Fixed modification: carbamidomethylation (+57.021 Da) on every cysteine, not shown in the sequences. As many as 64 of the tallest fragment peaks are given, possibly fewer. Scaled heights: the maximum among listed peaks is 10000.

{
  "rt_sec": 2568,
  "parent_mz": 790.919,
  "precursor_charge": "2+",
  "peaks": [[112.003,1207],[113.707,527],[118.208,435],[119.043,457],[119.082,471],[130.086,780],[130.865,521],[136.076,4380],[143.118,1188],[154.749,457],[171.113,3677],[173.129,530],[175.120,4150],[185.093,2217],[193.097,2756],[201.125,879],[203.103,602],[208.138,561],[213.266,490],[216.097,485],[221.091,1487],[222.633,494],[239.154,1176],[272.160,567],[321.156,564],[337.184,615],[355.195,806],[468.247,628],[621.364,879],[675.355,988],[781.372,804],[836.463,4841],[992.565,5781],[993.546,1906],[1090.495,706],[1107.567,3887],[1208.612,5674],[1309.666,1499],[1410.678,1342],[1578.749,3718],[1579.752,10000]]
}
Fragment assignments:
175.120  y1 +R
621.364  y5
836.463  y7 +NT
992.565  y9 +GV
1107.567  y10 +D
1208.612  y11 +T
1309.666  y12 +T
171.113  b2 +VA
272.160  b3 +T
321.156  y2-17
355.195  b4-18
143.118  a2
185.093  TT-18 internal
203.103  TT internal
216.097  NT internal
136.076  Imm-Y
Top candidate: VATTTDGVNTGLLYR
Confidence: near certain
Modifications: none
Molecular formula: C68H113N19O24
Calculated mass: 1579.8206 Da
Intensity explained: 55%
Bond coverage: 8 of 14
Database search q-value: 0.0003

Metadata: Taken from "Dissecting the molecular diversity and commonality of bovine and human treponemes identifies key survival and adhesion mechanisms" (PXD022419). Conditions of this sample: organism: Treponema pedis; material: cell pellet. The proteins had been digested by trypsin. The instrument used was Q Exactive.